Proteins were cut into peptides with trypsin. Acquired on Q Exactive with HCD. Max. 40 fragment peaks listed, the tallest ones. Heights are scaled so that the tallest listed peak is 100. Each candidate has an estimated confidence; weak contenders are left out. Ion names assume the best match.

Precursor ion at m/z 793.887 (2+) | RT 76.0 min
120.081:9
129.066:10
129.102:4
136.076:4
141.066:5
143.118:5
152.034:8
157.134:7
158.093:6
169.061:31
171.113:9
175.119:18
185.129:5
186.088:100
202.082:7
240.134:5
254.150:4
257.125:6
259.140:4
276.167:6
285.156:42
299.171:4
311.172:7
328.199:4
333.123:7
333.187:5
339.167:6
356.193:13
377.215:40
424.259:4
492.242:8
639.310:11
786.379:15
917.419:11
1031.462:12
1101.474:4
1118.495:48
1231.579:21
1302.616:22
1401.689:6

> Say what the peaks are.
  175.12 y1 +R
  276.17 y2 +T
  377.22 y3 +T
  492.24 y4 +D
  639.31 y5 +F
  786.38 y6 +F
  917.42 y7 +M
  1031.46 y8 +N
  1118.50 y9 +S
  1231.58 y10 +I
  1302.62 y11 +A
  1401.69 y12 +V
  186.09 b2 +GQ
  285.16 b3 +V
  356.19 b4 +A
  259.14 y2-NH3
  1101.47 y9-NH3
  169.06 b2-NH3
  339.17 b4-NH3
  158.09 a2
  328.20 a4
  143.12 internal VA-CO
  157.13 internal AI-CO
  171.11 internal VA
  185.13 internal AI
  202.08 internal SN
  299.17 internal QVA
  333.12 internal SNM
  120.08 imm F

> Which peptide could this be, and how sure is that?
GQVAISNMFFDTTR
Conf.: 99%